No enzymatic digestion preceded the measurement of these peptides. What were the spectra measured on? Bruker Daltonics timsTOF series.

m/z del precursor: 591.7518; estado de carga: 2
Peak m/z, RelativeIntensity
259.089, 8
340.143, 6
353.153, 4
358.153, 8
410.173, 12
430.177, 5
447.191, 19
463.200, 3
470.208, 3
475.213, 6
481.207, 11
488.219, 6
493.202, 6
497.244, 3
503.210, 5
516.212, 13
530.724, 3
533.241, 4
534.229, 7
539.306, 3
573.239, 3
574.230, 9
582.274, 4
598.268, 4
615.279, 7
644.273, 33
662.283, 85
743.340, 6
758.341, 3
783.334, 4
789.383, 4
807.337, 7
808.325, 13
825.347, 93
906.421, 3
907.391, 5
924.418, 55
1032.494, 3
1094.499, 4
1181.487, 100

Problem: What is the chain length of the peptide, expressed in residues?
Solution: 10 residues in total.

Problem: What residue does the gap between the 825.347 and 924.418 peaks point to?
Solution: Between the peaks lies a gap of 99.071, matching valine (V), for which the residue mass is 99.068.

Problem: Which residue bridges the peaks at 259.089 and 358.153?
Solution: Observed 99.064, residue mass 99.068, matched to valine (V).

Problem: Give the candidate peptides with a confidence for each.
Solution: EEVYAGSHQY (high)

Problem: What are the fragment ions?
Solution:
b2+ 259.09
b3-H2O+ 340.14
internal-SHQ 353.15
b3+ 358.15
internal-GSHQ 410.17
y3-NH3+ 430.18
y3+ 447.19
b4-H2O+ 503.21
y4-H2O+ 516.21
y4+ 534.23
y5-H2O+ 573.24
b5-H2O+ 574.23
y6-H2O+ 644.27
y6+ 662.28
y7-H2O+ 807.34
y7-NH3+ 808.33
y7+ 825.35
y8-H2O+ 906.42
y8-NH3+ 907.39
y8+ 924.42

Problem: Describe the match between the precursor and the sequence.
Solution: m/z calculated: 591.7567. Resulting error: -8.3 ppm.

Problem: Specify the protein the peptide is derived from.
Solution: Golgi resident protein GCP60 (ACBD3, Q9H3P7), residues 489 to 498.

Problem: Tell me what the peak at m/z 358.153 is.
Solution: m/z 358.153: b3+, the first 3 residues (EEV), charge 1+.